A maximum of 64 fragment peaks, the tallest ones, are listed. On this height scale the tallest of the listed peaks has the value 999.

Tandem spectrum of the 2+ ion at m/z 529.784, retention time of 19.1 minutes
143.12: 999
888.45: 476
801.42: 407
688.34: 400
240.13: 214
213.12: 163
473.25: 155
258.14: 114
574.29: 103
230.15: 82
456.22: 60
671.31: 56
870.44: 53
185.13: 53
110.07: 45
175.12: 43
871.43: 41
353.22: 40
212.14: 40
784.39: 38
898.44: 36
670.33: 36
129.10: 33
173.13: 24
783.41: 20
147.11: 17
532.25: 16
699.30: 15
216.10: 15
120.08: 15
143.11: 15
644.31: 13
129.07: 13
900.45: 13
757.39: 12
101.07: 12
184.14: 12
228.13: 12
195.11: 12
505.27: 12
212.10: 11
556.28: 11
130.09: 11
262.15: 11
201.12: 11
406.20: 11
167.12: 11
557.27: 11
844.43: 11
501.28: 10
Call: [+57.0215]-LSINTPNSR
Est. probability: 80%
Alternative assignments: none in contention
Measured neutral mass: 1057.553 Da
What each peak is:
143.12: 999 "a1"
888.45: 476 "y8"
801.42: 407 "y7"
688.34: 400 "y6"
240.13: 214 "b2-H2O"
213.12: 163 "?"
473.25: 155 "y4"
258.14: 114 "b2"
574.29: 103 "y5"
230.15: 82 "a2"
456.22: 60 "y4-NH3"
671.31: 56 "y6-NH3"
870.44: 53 "y8-H2O"
185.13: 53 "?"
110.07: 45 "?"
175.12: 43 "y1"
871.43: 41 "y8-NH3"
353.22: 40 "b3-H2O"
212.14: 40 "?"
784.39: 38 "y7-NH3"
898.44: 36 "?"
670.33: 36 "y6-H2O"
129.10: 33 "?"
173.13: 24 "SI-CO internal"
783.41: 20 "y7-H2O"
147.11: 17 "?"
532.25: 16 "?"
699.30: 15 "?"
216.10: 15 "NT internal"
120.08: 15 "?"
143.11: 15 "?"
644.31: 13 "?"
129.07: 13 "?"
900.45: 13 "?"
757.39: 12 "?"
101.07: 12 "?"
184.14: 12 "?"
228.13: 12 "IN internal"
195.11: 12 "?"
505.27: 12 "?"
212.10: 11 "PN internal"
556.28: 11 "y5-H2O"
130.09: 11 "?"
262.15: 11 "y2"
201.12: 11 "SI internal"
406.20: 11 "?"
167.12: 11 "?"
557.27: 11 "y5-NH3"
844.43: 11 "?"
501.28: 10 "?"

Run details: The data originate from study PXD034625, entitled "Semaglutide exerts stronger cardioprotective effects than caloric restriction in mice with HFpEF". The sample comes from Mus musculus. Experimental condition: material: blood plasma. Peptides were produced with trypsin as the protease. Spectra were acquired by HCD fragmentation.